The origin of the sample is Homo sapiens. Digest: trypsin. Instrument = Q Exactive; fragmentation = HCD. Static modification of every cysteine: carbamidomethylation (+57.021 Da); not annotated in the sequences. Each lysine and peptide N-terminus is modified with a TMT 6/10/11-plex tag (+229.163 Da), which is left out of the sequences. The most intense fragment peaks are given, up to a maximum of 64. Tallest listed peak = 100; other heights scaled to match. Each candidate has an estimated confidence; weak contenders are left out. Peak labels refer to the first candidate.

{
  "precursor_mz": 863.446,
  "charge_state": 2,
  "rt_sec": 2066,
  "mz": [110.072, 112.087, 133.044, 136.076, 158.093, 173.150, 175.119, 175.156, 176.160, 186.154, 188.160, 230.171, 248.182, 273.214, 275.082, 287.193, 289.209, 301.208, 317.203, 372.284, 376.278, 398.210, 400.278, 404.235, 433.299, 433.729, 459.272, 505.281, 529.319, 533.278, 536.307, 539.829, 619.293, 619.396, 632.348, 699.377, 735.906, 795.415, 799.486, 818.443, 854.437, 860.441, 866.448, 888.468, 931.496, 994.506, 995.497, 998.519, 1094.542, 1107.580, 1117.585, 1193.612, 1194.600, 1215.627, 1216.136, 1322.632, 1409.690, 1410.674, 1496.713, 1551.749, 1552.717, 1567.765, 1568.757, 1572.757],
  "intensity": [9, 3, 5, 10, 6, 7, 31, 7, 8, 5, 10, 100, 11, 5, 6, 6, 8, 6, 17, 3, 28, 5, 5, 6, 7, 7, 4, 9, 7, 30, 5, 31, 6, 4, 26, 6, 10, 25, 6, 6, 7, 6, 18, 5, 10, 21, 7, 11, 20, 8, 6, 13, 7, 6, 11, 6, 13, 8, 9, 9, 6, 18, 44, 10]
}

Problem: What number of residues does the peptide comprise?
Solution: 13 residues in total.

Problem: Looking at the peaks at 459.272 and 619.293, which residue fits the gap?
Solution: The difference is 160.021, which corresponds to cysteine (C) with carbamidomethylation, residue mass 160.031.

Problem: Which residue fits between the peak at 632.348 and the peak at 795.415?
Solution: With a residue mass of 163.063, tyrosine (Y) matches the gap of 163.067.

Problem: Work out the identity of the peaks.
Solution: [(175.12, "y1"), (459.27, "y4"), (619.29, "y5"), (860.44, "y7"), (1094.54, "y9"), (1193.61, "y10"), (1409.69, "y12"), (317.20, "b1"), (404.24, "b2"), (533.28, "b3"), (632.35, "b4"), (795.42, "b5"), (866.45, "b6"), (994.51, "b7"), (1107.58, "b8"), (158.09, "y1-NH3"), (289.21, "a1"), (505.28, "a3"), (854.44, "precursor-H2O++"), (112.09, "imm. R-NH3"), (133.04, "imm. C(cam)"), (136.08, "imm. Y"), (230.17, "whole tag")]

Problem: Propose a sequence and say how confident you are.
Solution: SSEVYAQLCNVAR (confident, 99%)

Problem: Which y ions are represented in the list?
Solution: y1, y4, y5, y7, y9, y10 and y12.

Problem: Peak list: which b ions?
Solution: b1, b2, b3, b4, b5, b6, b7 and b8.

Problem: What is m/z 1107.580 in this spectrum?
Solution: Peak at m/z 1107.580, assigned b8: the first 8 residues (SSEVYAQL), charge 1+.